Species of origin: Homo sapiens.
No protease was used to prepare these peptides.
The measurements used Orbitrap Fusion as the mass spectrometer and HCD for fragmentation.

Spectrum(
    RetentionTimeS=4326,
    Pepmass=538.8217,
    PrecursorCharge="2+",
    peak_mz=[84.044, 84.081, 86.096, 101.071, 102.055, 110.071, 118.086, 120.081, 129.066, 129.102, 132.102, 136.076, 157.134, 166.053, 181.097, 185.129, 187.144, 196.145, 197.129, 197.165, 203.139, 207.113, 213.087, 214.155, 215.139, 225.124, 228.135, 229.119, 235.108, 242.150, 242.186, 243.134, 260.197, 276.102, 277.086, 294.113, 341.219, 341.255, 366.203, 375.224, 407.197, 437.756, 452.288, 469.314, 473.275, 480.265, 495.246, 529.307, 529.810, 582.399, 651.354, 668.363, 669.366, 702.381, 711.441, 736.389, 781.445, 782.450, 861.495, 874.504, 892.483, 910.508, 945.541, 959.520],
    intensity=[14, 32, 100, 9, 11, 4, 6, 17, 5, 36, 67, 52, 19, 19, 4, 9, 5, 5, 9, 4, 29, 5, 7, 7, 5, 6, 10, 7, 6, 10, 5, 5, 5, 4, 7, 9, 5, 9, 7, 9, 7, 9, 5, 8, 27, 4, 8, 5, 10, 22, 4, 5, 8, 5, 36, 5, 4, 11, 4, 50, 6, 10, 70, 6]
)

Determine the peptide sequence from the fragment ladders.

In neutral form, the 2+ precursor at m/z 538.8217 has a mass of 1075.629 Da.

We read the y series from the C-terminus, starting from water plus a proton (19.018):
y1 132.102: +113.084 = L/I
y2 203.139: +71.037 = A
y3 366.203: +163.064 = Y
y4 495.246: +129.043 = E
y6 736.389: +241.143 = possibly L/I + Q
Difference between MH+ and the last y ion: 340.25 = residues not identified by this step

b ions read from the N-terminal end; the starting point is a proton (1.007):
b2 242.186: +241.179 = possibly K + L/I
b3 341.255: +99.069 = V
b4 469.314: +128.059 = Q
b5 582.399: +113.085 = L/I
b6 711.441: +129.042 = E
b7 874.504: +163.063 = Y
b8 945.541: +71.037 = A
Taking water and the last b ion from MH+ leaves 113.08 = L/I

What the steps support is <241.179>VQLEYAL; they leave the rest open. L = Leu or Ile.

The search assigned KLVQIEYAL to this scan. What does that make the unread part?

KL accounts for the 241.179 gap (calc. 241.179).
Whole peptide: calculated 1075.628 Da, measured 1075.629.

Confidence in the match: 99%
Matched peaks: 86.096 (imm(L/I)); 945.541 (b8); 132.102 (y1); 136.076 (imm(Y)); 874.504 (b7); 711.441 (b6); 84.081 (imm(K-NH3)); 203.139 (y2); 473.275 (b8^2); 582.399 (b5); 84.044 (imm(E-H2O)); 102.055 (imm(E)); 228.135 (internal VQ); 242.150 (internal QI); 341.255 (b3); 101.071 (imm(Q)); 437.756 (b7^2); 469.314 (b4); 495.246 (y4); 214.155 (internal QI-CO); 366.203 (y3); 235.108 (internal YA); 225.124 (internal IE-H2O); 242.186 (b2); 452.288 (b4-NH3); 341.219 (internal LVQ); 243.134 (internal IE); 736.389 (y6); 207.113 (internal YA-CO); 215.139 (internal IE-CO)
Another precursor seems to contribute: ALEQFIKEV, charge 2, m/z 538.80; its peaks: 118.086 (y1); 185.129 (b2); 375.224 (y3); 702.381 (b6); 892.483 (y7); 959.520 (b8)